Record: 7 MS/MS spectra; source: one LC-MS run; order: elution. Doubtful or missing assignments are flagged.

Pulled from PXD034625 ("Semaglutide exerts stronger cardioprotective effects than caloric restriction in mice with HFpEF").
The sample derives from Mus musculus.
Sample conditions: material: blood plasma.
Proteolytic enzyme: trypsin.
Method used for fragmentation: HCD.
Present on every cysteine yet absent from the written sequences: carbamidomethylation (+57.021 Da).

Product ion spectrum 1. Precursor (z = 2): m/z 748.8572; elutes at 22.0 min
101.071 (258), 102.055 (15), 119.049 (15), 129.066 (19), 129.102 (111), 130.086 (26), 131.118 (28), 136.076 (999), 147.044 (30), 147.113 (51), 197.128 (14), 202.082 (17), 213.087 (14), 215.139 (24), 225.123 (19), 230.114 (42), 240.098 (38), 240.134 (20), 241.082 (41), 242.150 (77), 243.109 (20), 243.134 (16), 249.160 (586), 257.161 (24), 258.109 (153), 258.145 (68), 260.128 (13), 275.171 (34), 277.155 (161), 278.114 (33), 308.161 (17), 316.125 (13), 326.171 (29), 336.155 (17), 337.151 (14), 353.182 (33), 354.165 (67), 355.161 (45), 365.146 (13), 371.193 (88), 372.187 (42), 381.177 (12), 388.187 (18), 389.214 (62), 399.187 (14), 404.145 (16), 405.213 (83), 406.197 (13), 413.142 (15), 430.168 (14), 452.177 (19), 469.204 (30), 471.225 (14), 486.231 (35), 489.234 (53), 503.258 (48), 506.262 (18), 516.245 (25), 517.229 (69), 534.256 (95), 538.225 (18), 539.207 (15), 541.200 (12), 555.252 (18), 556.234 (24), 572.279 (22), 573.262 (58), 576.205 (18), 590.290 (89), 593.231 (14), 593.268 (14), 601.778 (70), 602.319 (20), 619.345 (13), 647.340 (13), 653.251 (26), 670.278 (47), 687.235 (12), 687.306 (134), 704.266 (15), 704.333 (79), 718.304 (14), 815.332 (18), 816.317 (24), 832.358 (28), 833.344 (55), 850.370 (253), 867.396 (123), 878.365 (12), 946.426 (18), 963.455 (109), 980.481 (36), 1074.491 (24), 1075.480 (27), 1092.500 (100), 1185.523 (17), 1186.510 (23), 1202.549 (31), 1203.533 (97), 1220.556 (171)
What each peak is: 147.113 y_1 | 275.171 y_2 | 389.214 y_3 | 503.258 y_4 | 590.290 y_5 | 687.306 y_6 | 850.370 y_7 | 963.455 y_8 | 1092.500 y_9 | 1220.556 y_10 | 277.155 b_2 | 405.213 b_3 | 534.256 b_4 | 647.340 b_5 | 129.102 y_1-H2O | 130.086 y_1-NH3 | 257.161 y_2-H2O | 258.145 y_2-NH3 | 372.187 y_3-NH3 | 486.231 y_4-NH3 | 572.279 y_5-H2O | 573.262 y_5-NH3 | 670.278 y_6-NH3 | 832.358 y_7-H2O | 833.344 y_7-NH3 | 946.426 y_8-NH3 | 1074.491 y_9-H2O | 1202.549 y_10-H2O | 1203.533 y_10-NH3 | 601.778 y_10-H2O(2+) | 388.187 b_3-NH3 | 516.245 b_4-H2O | 517.229 b_4-NH3 | 249.160 a_2 | 506.262 a_4 | 619.345 a_5 | 202.082 int SN | 215.139 int EI-CO | 225.123 int EI-H2O | 230.114 int QE-CO | 240.098 int QE-H2O | 242.150 int LQ | 243.109 int NQ | 243.134 int EI | 258.109 int QE | 316.125 int SNN | 353.182 int LQE-H2O | 371.193 int LQE | 406.197 int EIY | 413.142 int N(-nh3)SNN | 101.071 imm Q | 102.055 imm E | 136.076 imm Y
Plausible peptides:
- YLQEIYN(-nh3)SNNQK - tentative
- YLQEIYNSN(-nh3)NQK - doubtful
- YLQEIYNSNN(-nh3)QK - doubtful
Same sequence; the site is what is uncertain.

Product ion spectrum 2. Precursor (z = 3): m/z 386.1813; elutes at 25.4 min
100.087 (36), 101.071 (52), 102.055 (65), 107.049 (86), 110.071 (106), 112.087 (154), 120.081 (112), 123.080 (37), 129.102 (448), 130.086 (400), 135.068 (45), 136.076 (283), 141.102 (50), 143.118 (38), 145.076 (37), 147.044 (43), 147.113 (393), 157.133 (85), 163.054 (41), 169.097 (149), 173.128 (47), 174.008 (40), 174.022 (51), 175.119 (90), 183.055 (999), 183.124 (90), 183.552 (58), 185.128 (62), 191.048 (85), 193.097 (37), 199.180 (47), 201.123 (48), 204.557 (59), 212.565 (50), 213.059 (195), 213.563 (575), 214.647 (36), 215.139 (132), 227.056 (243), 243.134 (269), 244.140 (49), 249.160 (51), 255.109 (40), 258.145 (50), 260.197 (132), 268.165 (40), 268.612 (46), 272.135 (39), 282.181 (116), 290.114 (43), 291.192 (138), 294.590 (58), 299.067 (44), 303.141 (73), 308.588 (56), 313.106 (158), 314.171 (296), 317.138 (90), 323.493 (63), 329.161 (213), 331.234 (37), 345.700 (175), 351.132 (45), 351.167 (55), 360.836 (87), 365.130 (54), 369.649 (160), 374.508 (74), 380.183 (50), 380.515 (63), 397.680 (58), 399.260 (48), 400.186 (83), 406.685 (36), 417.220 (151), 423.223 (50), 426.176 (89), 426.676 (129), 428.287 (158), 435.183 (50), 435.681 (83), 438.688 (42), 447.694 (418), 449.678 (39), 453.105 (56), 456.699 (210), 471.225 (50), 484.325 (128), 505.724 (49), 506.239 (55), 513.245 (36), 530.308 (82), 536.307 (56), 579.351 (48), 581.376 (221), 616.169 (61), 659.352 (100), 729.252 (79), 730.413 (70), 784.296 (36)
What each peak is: 147.113 y_1 | 260.197 y_2 | 331.234 y_3 | 428.287 y_4 | 214.647 y_4(2+) | 453.105 b_3 | 227.056 b_3(2+) | 616.169 b_4 | 308.588 b_4(2+) | 729.252 b_5 | 365.130 b_5(2+) | 129.102 y_1-H2O | 130.086 y_1-NH3 | 380.183 prec-H2O(3+) | 101.071 imm Q | 112.087 imm R-NH3 | 136.076 imm Y | 380.515 prec-H2O(3+) M+1
Plausible peptides:
- DRQYLPALK, carrying an iron(III) ion in place of three protons (+52.911 Da) at an undetermined site - fairly confident

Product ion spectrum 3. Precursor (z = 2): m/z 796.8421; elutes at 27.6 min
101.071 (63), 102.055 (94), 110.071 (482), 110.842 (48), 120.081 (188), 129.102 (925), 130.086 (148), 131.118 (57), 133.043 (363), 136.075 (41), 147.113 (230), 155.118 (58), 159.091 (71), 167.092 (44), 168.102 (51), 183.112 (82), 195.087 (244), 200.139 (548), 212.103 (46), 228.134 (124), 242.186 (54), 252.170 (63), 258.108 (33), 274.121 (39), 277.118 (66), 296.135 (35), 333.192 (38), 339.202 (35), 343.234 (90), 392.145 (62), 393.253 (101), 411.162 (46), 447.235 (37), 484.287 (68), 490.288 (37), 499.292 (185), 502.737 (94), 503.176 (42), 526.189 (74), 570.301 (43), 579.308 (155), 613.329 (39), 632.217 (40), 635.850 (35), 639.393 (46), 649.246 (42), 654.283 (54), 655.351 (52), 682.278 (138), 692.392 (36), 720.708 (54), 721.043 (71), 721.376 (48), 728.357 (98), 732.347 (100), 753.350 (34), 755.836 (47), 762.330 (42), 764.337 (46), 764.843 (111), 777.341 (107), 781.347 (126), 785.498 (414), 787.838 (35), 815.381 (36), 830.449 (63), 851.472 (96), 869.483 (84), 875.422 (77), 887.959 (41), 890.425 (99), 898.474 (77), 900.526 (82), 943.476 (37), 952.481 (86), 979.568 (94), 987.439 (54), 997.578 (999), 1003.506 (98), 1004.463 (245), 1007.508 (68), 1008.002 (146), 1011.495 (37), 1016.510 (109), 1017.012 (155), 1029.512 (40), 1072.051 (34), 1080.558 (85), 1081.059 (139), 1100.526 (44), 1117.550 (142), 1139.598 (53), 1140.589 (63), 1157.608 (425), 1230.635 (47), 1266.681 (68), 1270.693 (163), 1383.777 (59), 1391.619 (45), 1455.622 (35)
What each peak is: 147.113 y_1 | 333.192 y_2 | 447.235 y_3 | 1455.622 y_12 | 195.087 b_2 | 296.135 b_3 | 411.162 b_4 | 526.189 b_5 | 682.278 b_7 | 781.347 b_8 | 129.102 y_1-H2O | 130.086 y_1-NH3 | 1391.619 y_12-CH4SO | 167.092 a_2 | 654.283 a_7 | 753.350 a_8 | 764.843 prec-CH4SO(2+) | 787.838 prec-H2O(2+) | 110.071 imm H | 159.091 imm W
Plausible peptides:
- HGTDDGVVW(diox)M(ox)NWK - leaning

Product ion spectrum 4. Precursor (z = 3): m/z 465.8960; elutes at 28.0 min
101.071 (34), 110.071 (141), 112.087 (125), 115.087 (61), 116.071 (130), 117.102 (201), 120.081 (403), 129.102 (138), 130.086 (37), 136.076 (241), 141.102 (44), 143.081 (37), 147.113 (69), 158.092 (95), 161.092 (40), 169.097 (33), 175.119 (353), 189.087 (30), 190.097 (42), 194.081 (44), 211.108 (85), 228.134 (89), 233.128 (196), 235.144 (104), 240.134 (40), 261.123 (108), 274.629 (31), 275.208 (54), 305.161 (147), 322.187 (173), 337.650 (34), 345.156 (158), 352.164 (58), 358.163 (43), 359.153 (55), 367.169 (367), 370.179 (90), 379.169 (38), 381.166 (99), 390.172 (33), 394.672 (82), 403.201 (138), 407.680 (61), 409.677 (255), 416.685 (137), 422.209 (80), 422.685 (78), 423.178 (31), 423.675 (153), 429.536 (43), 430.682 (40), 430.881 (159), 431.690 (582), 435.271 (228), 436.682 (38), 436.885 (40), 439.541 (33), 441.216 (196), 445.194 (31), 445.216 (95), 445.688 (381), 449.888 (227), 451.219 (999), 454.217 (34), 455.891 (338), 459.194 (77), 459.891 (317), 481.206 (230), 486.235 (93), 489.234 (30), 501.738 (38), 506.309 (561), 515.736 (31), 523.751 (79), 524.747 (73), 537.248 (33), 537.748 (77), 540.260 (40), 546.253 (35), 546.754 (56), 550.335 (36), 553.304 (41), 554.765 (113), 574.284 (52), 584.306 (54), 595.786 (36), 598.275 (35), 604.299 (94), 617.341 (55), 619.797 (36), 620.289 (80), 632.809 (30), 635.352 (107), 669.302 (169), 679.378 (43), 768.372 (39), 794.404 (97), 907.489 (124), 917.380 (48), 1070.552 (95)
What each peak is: -
Plausible peptides: unassigned

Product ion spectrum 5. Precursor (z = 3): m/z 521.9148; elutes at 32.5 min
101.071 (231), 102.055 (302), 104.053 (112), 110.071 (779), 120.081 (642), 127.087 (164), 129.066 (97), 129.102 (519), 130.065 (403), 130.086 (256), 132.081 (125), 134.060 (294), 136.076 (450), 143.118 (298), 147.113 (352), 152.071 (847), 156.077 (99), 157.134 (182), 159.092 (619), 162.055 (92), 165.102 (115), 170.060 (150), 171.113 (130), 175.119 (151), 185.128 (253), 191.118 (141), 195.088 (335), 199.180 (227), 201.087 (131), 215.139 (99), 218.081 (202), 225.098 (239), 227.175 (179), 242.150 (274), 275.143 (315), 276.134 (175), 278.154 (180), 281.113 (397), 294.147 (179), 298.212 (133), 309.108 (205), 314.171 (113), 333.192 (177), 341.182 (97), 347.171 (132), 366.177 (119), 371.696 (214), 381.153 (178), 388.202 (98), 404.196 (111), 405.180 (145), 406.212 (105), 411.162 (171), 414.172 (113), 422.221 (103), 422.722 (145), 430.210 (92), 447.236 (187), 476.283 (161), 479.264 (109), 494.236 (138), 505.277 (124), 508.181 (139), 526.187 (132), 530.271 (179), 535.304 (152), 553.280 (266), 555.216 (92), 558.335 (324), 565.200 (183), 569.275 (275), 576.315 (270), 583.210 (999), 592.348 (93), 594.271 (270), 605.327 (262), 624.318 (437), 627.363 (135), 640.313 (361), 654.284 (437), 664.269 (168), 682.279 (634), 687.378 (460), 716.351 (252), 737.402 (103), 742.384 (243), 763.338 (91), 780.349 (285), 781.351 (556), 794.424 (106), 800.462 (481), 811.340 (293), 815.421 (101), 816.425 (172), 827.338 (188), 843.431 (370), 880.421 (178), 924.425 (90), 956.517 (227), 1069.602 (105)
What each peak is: 147.113 y_1 | 278.154 y_2 | 406.212 y_3 | 553.280 y_4 | 624.318 y_5 | 737.402 y_6 | 794.424 y_7 | 366.177 b_3 | 494.236 b_4 | 827.338 b_7 | 414.172 b_7(2+) | 129.102 y_1-H2O | 130.086 y_1-NH3 | 388.202 y_3-H2O | 763.338 b_7-CH4SO | 101.071 imm Q | 102.055 imm E | 104.053 imm M | 110.071 imm H | 120.081 imm F
Plausible peptides:
- LN(deam)HQM(ox)EGLAFQMK - confident
Theoretical neutral mass: 1562.7221 Da
Intensity explained: 21%
Protein: Apolipoprotein A-IV (Apoa4, P06728)

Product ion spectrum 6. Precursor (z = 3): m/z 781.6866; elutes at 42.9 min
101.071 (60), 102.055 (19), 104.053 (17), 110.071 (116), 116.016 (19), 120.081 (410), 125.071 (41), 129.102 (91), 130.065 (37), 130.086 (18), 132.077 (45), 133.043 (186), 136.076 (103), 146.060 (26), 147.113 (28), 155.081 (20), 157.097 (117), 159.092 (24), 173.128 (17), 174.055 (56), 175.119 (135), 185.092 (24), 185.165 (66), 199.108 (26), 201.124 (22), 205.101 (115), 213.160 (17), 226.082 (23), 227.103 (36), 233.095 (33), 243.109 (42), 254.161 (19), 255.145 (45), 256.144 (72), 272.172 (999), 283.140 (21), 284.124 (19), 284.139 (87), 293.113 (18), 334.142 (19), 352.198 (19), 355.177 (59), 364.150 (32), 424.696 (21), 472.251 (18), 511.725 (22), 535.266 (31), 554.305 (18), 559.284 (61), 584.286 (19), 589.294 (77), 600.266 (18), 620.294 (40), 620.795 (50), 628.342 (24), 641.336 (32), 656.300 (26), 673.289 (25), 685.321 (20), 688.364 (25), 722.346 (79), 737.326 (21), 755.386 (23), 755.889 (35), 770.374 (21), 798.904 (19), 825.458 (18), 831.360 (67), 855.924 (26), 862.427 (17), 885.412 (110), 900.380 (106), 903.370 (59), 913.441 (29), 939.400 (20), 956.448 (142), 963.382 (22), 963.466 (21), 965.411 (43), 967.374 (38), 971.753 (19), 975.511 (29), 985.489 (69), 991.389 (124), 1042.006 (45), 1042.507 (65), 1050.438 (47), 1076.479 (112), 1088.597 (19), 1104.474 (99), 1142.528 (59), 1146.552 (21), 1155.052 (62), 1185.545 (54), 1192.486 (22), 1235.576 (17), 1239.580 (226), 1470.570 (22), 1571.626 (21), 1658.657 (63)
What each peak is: 175.119 y_1 | 472.251 y_4 | 559.284 y_5 | 722.346 y_6 | 885.412 y_7 | 956.448 y_8 | 1142.528 y_9 | 1239.580 y_10 | 620.294 y_10(2+) | 673.289 b_7 | 831.360 b_9 | 991.389 b_10 | 1104.474 b_11 | 1076.479 a_11 | 355.177 int PWA | 102.055 imm E | 133.043 imm C(cam) | 136.076 imm Y | 159.092 imm W | 620.795 y_10(2+) M+1
Plausible peptides:
- SGAGREDSACIPWAYYSTVD(-h2o)R - tentative
- SGAGREDSACIPWAYYST(-h2o)VDR - doubtful
Same sequence; the site is what is uncertain.
Protein: Ceruloplasmin (Cp, Q61147)

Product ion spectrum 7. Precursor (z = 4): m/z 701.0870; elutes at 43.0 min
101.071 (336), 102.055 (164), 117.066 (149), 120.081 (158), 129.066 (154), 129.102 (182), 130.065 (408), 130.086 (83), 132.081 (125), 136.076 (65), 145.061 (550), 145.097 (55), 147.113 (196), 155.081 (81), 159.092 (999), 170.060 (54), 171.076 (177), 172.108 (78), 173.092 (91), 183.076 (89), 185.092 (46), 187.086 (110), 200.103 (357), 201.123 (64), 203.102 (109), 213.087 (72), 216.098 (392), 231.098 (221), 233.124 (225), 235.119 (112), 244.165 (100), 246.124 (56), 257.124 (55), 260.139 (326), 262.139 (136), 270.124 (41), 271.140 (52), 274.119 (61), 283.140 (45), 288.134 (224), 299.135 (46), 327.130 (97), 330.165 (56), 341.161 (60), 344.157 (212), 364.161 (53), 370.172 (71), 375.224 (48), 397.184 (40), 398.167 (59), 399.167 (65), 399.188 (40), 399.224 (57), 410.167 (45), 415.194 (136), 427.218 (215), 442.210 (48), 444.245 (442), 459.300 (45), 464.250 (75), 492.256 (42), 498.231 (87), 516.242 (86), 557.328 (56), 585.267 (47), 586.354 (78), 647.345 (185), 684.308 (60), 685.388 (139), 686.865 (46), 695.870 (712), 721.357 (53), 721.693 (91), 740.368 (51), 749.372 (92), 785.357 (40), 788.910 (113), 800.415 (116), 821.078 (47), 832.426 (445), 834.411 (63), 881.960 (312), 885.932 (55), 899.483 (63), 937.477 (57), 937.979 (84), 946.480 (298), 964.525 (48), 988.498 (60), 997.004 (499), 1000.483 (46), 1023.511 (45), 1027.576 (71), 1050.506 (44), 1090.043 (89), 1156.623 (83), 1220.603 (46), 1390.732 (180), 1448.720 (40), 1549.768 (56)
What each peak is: 147.113 y_1 | 262.139 y_2 | 375.224 y_3 | 749.372 y_13(2+) | 885.932 y_15(2+) | 1050.506 y_18(2+) | 145.061 b_2 | 216.098 b_3 | 344.157 b_4 | 415.194 b_5 | 516.242 b_6 | 129.102 y_1-H2O | 130.086 y_1-NH3 | 740.368 y_13-H2O(2+) | 327.130 b_4-NH3 | 397.184 b_5-H2O | 398.167 b_5-NH3 | 498.231 b_6-H2O | 684.308 b_7-H2O | 785.357 b_8-H2O | 117.066 a_2 | 257.124 int GAQ | 271.140 int AQA | 330.165 int TEV | 101.071 imm Q | 102.055 imm E | 159.092 imm W
Plausible peptides:
- SGAQATWTEVSWP(ox)HEKVDGALCLDK - doubtful
- SGAQATWTEVSWPH(ox)EKVDGALCLDK - doubtful
Same sequence; the site is what is uncertain.